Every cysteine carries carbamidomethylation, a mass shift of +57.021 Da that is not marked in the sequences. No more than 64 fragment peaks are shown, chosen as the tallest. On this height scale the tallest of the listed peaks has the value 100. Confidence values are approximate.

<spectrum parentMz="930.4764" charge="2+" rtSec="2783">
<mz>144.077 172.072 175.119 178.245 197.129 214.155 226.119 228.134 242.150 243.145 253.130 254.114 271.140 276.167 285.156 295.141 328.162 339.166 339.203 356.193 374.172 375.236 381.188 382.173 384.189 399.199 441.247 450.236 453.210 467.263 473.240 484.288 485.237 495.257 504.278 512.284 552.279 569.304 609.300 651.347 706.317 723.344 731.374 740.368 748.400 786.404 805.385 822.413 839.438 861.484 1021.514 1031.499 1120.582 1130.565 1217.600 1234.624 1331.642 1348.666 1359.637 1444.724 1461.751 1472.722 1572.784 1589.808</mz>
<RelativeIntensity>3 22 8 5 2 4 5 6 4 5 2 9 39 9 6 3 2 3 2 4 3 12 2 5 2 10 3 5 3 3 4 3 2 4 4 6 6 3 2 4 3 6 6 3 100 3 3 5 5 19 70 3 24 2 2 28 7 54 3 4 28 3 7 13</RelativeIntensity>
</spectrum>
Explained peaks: 175.119 (y1), 276.167 (y2), 375.236 (y3), 504.278 (y4), 651.347 (y5), 748.400 (y6), 861.484 (y7), 1021.514 (y8), 1120.582 (y9), 1234.624 (y10), 1348.666 (y11), 1461.751 (y12), 731.374 (y12++), 1589.808 (y13), 172.072 (b2), 271.140 (b3), 399.199 (b4), 512.284 (b5), 740.368 (b7), 839.438 (b8), 552.279 (y9-NH3++), 1217.600 (y10-NH3), 1331.642 (y11-NH3), 1444.724 (y12-NH3), 1572.784 (y13-NH3), 786.404 (y13-H2O++), 253.130 (b3-H2O), 254.114 (b3-NH3), 381.188 (b4-H2O), 382.173 (b4-NH3), 495.257 (b5-NH3), 609.300 (b6-NH3), 723.344 (b7-NH3), 822.413 (b8-NH3), 144.077 (a2), 243.145 (a3), 484.288 (a5), 214.155 (int. QL-CO), 228.134 (int. VQ), 242.150 (int. QL), 285.156 (int. GVQ), 328.162 (int. NNV), 356.193 (int. QLN), 374.172 (int. PFE), 441.247 (int. LNNV), 473.240 (int. PFEV)
Ranking: {"NGVQLNNVCIPFEVTR": 0.99}
Chemical formula: C80H130N24O25S
Error: +1.2 ppm
Intensity explained: 92%
Backbone bonds with an ion: 14 of 15
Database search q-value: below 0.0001
Order not shown by the fragments: N1-G2

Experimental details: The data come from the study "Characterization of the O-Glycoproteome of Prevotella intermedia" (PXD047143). Organism of origin: Prevotella intermedia ATCC 25611 = DSM 20706. Recorded for this sample: strain: ATCC 25611. Proteolysis: trypsin. Spectrometer: Orbitrap Fusion Lumos.